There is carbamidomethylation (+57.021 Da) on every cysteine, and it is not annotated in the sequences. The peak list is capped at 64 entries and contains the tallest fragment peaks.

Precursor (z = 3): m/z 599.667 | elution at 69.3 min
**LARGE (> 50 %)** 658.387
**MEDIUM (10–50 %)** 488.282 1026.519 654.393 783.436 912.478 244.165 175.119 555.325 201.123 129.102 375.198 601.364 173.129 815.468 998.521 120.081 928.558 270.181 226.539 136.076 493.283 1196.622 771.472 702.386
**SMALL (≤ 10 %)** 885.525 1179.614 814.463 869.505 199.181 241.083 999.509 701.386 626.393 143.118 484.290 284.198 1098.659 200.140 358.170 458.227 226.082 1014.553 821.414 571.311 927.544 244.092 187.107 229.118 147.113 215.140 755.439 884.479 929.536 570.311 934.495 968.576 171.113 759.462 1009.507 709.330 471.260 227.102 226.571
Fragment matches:
175.119	y1
375.198	y3
488.282	y4
601.364	y5
658.387	y6
771.472	y7
1014.553	y9
484.290	b4
555.325	b5
654.393	b6
783.436	b7
912.478	b8
1026.519	b9
570.311	b10++
1196.622	b11
358.170	y3-NH3
471.260	y4-NH3
120.081	b2-NH3++
755.439	a7
884.479	a8
998.521	a9
143.118	AV-CO internal
171.113	AV internal
201.123	VE-CO internal
226.082	EN-H2O internal
229.118	VE internal
244.092	EN internal
284.198	LGI internal
Top hit: VRVEAVEENLGILAER - 99%
Modified residues: none
Formula: C77H133N23O26
Calculated mass: 1795.9792 Da
Backbone bonds with an ion: 11 of 15
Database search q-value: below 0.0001
Protein's organism: Fervidobacterium pennivorans
Termini: one end was not made by the enzyme
Stretches of unproven order: V1-E4, A14-E15

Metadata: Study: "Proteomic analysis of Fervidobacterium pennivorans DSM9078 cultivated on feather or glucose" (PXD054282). Sample organism: Fervidobacterium pennivorans DSM 9078. enzyme=trypsin. Spectrometer: Orbitrap Exploris 480.